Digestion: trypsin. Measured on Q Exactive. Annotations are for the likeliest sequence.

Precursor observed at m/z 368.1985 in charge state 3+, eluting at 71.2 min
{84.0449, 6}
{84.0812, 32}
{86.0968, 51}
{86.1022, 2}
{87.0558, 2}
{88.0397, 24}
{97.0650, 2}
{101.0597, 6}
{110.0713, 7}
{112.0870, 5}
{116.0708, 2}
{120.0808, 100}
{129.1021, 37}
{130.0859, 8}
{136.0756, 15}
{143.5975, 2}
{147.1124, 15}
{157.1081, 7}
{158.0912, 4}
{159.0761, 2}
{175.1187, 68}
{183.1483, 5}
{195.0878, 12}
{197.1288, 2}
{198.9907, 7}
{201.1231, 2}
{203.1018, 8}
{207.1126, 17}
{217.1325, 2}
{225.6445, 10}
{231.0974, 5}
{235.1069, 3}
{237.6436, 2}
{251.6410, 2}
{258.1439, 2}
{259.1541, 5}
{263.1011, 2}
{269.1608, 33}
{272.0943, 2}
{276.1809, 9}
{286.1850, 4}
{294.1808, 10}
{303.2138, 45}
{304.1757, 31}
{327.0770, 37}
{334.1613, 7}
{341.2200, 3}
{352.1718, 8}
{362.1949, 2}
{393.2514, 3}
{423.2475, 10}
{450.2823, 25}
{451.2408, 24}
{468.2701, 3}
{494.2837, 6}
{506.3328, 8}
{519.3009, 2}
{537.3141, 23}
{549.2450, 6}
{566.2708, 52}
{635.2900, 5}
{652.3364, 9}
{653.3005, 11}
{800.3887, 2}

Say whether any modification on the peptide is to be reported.
No reportable modification.

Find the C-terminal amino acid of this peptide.
Arginine, i.e. R.

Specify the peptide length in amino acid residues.
A total of 8 residues.

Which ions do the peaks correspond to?
175.12 is y1 +R | 303.21 is y2 +K | 450.28 is y3 +F | 225.64 is y3++ | 537.31 is y4 +S | 269.16 is y4++ | 652.34 is y5 +D | 304.18 is b2 +RF | 451.24 is b3 +F | 566.27 is b4 +D | 653.30 is b5 +S | 157.11 is y1-H2O | 158.09 is y1-NH3 | 286.19 is y2-NH3 | 143.60 is y2-NH3++ | 217.13 is y3-NH3++ | 519.30 is y4-H2O | 549.25 is b4-NH3 | 635.29 is b5-H2O | 276.18 is a2 | 423.25 is a3 | 362.19 is precursor-H2O+++ | 207.11 is internal SF-CO | 235.11 is internal SF | 263.10 is internal FD | 84.08 is immonium K-NH3 | 88.04 is immonium D | 112.09 is immonium R-NH3 | 120.08 is immonium F

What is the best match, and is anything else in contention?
{"RFFDSFKR": "99%"}

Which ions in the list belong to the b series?
b2, b3, b4 and b5.